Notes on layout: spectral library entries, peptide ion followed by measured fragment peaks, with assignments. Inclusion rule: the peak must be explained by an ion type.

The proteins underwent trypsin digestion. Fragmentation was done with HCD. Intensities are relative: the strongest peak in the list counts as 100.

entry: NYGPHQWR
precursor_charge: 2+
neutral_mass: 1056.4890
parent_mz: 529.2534
84.045 : 16 [imm. Q-NH3]
87.056 : 19 [a1]
110.071 : 34 [imm. H]
136.076 : 100 [imm. Y]
158.092 : 15 [y1-NH3]
175.119 : 42 [y1]
250.118 : 52 [a2]
261.087 : 13 [b2-NH3]
266.125 : 12 [internal HQ]
278.113 : 14 [b2]
313.661 : 30 [y4++]
361.198 : 19 [y2]
362.187 : 24 [y5++]
390.698 : 21 [y6++]
472.230 : 14 [y7++]
489.256 : 35 [y3]
626.314 : 21 [y4]
723.367 : 28 [y5]
780.389 : 45 [y6]
Posterior probability: 0.99